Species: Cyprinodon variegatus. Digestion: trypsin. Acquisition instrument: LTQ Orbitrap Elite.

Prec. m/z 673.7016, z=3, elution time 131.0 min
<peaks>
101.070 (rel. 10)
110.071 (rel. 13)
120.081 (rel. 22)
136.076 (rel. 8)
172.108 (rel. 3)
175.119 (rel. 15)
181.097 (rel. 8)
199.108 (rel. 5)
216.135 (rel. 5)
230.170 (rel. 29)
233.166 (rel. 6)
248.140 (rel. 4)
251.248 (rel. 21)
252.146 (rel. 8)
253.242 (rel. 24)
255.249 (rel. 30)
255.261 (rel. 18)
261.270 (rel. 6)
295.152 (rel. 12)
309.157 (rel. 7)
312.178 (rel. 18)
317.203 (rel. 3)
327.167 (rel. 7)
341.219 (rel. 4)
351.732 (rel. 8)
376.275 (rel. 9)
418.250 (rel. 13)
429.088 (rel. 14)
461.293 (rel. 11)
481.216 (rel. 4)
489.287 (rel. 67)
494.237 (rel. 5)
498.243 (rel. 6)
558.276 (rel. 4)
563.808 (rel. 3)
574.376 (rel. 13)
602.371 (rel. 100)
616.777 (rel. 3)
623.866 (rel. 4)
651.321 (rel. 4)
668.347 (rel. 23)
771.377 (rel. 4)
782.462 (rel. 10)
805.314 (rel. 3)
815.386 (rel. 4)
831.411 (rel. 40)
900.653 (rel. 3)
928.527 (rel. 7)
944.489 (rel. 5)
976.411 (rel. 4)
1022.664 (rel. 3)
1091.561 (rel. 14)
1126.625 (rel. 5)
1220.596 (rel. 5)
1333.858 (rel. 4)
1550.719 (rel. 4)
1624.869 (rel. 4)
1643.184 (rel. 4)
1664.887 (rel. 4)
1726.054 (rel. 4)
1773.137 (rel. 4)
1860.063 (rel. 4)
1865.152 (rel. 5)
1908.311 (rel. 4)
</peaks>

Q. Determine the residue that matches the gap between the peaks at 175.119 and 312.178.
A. The step is 137.059; histidine (H) has residue mass 137.059 and matches it.

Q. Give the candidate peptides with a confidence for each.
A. [TMT6plex]-STALPTQFIYGLGEHR
Confidence: very strong

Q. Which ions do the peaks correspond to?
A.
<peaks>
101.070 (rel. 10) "imm Q"
110.071 (rel. 13) "imm H"
120.081 (rel. 22) "imm F"
136.076 (rel. 8) "imm Y"
172.108 (rel. 3) "?"
175.119 (rel. 15) "y1"
181.097 (rel. 8) "internal PT-H2O"
199.108 (rel. 5) "internal PT"
216.135 (rel. 5) "?"
230.170 (rel. 29) "whole tag"
233.166 (rel. 6) "?"
248.140 (rel. 4) "?"
251.248 (rel. 21) "?"
252.146 (rel. 8) "?"
253.242 (rel. 24) "?"
255.249 (rel. 30) "?"
255.261 (rel. 18) "?"
261.270 (rel. 6) "?"
295.152 (rel. 12) "y2-NH3"
309.157 (rel. 7) "internal PTQ-H2O"
312.178 (rel. 18) "y2"
317.203 (rel. 3) "b1"
327.167 (rel. 7) "internal PTQ"
341.219 (rel. 4) "?"
351.732 (rel. 8) "?"
376.275 (rel. 9) "?"
418.250 (rel. 13) "b2"
429.088 (rel. 14) "?"
461.293 (rel. 11) "a3"
481.216 (rel. 4) "y4-NH3"
489.287 (rel. 67) "b3"
494.237 (rel. 5) "?"
498.243 (rel. 6) "y4"
558.276 (rel. 4) "?"
563.808 (rel. 3) "?"
574.376 (rel. 13) "a4"
602.371 (rel. 100) "b4"
616.777 (rel. 3) "?"
623.866 (rel. 4) "?"
651.321 (rel. 4) "y6-NH3"
668.347 (rel. 23) "y6"
771.377 (rel. 4) "?"
782.462 (rel. 10) "b6-H2O"
805.314 (rel. 3) "?"
815.386 (rel. 4) "?"
831.411 (rel. 40) "y7"
900.653 (rel. 3) "?"
928.527 (rel. 7) "b7"
944.489 (rel. 5) "y8"
976.411 (rel. 4) "?"
1022.664 (rel. 3) "?"
1091.561 (rel. 14) "y9"
1126.625 (rel. 5) "?"
1220.596 (rel. 5) "?"
1333.858 (rel. 4) "?"
1550.719 (rel. 4) "?"
1624.869 (rel. 4) "?"
1643.184 (rel. 4) "?"
1664.887 (rel. 4) "?"
1726.054 (rel. 4) "?"
1773.137 (rel. 4) "?"
1860.063 (rel. 4) "?"
1865.152 (rel. 5) "?"
1908.311 (rel. 4) "?"
</peaks>

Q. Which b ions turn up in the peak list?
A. b1, b2, b3, b4 and b7.

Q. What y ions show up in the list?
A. y1, y2, y4, y6, y7, y8 and y9.

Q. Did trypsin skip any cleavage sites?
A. The peptide contains none.

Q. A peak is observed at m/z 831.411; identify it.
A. m/z 831.411, ion y7, the last 7 residues (YGLGEHR), charge 1+.